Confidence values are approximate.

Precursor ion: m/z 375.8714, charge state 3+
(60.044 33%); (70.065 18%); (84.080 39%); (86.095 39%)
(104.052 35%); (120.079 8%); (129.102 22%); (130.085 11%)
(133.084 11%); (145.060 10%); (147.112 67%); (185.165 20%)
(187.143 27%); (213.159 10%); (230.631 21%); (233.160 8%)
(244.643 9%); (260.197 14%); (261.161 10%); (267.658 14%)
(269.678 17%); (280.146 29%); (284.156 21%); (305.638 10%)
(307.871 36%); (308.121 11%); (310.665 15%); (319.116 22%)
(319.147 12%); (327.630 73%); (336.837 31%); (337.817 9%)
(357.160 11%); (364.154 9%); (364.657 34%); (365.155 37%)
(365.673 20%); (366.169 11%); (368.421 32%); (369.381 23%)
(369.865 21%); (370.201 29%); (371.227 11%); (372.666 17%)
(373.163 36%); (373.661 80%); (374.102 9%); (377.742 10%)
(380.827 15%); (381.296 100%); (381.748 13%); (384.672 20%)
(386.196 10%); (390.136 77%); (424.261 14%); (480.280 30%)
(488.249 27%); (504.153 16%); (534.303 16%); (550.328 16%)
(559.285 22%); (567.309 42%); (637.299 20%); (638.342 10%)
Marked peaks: 147.11 -> y1 +K | 260.20 -> y2 +L | 480.28 -> y4 +GY | 567.31 -> y5 +S | 284.16 -> y5(2+) | 638.34 -> y6 +A | 488.25 -> b4 | 559.29 -> b5 +A | 280.15 -> b5(2+) | 129.10 -> y1-18 | 130.09 -> y1-17 | 369.87 -> prec-18(3+) | 308.12 -> int SGY | 60.04 -> Imm-S | 70.07 -> Imm-P | 84.08 -> Imm-K-17 | 86.10 -> Imm-L/I | 120.08 -> Imm-F | 370.20 -> prec-18(3+) 13C
Likeliest peptide: DKPFASGYLK
Confidence: near certain
Chemical formula: C53H80N12O15; Monoisotopic mass: 1124.5866 Da; Error: +5.1 ppm; Backbone bonds with an ion: 5 of 9; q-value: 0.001; Observed mass: 1124.592 Da; Order not shown by the fragments: D1-F4, G7-Y8

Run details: Proteins were cut into peptides with trypsin. Note that fragmentation was by CID.